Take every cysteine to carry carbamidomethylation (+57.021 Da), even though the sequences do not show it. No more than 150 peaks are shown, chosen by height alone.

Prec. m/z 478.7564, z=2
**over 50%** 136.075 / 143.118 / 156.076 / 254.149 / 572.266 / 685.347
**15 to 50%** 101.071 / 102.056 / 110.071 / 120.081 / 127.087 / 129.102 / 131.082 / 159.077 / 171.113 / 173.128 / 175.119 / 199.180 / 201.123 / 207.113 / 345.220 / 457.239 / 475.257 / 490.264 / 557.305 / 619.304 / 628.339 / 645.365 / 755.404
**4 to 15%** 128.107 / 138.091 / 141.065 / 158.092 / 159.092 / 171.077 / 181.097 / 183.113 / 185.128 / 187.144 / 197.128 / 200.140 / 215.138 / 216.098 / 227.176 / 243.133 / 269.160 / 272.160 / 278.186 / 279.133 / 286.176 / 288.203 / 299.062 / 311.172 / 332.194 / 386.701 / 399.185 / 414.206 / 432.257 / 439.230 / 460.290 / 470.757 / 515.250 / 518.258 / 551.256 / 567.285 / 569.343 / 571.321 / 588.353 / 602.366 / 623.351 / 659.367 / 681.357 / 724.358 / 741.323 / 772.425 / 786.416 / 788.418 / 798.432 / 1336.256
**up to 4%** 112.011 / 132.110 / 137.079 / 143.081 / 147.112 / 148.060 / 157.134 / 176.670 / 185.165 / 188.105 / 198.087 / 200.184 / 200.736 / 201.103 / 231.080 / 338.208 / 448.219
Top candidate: GTLIDSTLH
Match probability: 99%
Close rivals: none
Elemental formula: C41H69N11O15 | Calculated monoisotopic mass: 955.4975 Da | Precursor mass error: +0.8 ppm | Explained intensity: 29% | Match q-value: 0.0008 | Protein: tRNA-2-methylthio-N(6)-dimethylallyladenosine synthase (miaB, Q51470) | Residues: 438-446 | Protein's organism: Pseudomonas aeruginosa | Observed mass: 955.498 Da
Peak labels: y1 156.076, y2 269.160, y4 457.239, y5 572.266, y6 685.347, y7 798.432, b2 159.077, b3 272.160, y4-H2O 439.230, b2-H2O 141.065, b3-H2O 254.149, a2 131.082, Imm-H 110.071

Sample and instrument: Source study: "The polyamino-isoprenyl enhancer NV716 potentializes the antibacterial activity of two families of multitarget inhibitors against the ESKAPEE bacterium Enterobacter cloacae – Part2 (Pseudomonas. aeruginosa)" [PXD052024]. The sample under study is from Pseudomonas aeruginosa BWHPSA046. Experimental condition: strain: PAO1; material: total cell lysate; extract: streptavidin enrichment of desthiobiotin-clicked proteins. Digest: trypsin. These spectra were measured on Q Exactive Plus. These are deconvoluted peaks, so an ion of higher charge, the precursor included, can appear at its 1+ m/z.